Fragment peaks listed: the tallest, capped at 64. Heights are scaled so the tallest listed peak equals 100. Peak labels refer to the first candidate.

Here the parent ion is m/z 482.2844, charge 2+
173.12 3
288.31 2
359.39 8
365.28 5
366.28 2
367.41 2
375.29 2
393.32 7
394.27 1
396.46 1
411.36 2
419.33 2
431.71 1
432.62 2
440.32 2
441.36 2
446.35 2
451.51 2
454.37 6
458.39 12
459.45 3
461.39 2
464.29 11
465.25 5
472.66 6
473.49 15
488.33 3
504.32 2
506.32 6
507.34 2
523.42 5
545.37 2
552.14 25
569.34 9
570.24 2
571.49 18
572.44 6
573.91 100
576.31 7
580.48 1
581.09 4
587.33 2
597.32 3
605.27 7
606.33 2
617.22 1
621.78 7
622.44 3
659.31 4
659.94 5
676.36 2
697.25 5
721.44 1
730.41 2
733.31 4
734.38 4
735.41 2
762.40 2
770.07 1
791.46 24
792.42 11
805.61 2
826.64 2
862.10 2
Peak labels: y2 = 288.31 | y3 = 359.39 | y4 = 458.39 | y5 = 571.49 | y6 = 734.38 | y7 = 791.46 | b2 = 173.12 | b4 = 393.32 | b5 = 506.32 | b6 = 605.27 | b4-H2O = 375.29 | b5-H2O = 488.33 | b6-H2O = 587.33 | a4 = 365.28 | prec-H2O^2 = 473.49 | b4+i = 394.27 | y4+i = 459.45 | b5+i = 507.34 | y5+i = 572.44 | b6+i = 606.33 | y6+i = 735.41 | y7+i = 792.42
ID: TAGYLVALR (confident, 99%)
PTMs: none; Calculated mass: 962.5549 Da; Precursor mass error: -0.7 ppm; Bond coverage: 6 of 8; Protein: Glutamate dehydrogenase (gdh, Q7XXT3); Protein positions: 428-436; Protein's organism: Chlamydomonas reinhardtii; Measured neutral mass: 962.554 Da; Order taken from the database: T1-A2, L8-R9

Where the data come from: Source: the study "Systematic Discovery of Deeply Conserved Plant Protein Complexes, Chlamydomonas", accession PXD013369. The sample was sourced from Chlamydomonas reinhardtii. Conditions of this sample: run type: fraction series; material: whole cells; fraction: 50. Proteins were proteolysed with trypsin. MS2 fragmentation method: CID. Fragment masses are of low resolution, good to about 0.5 m/z.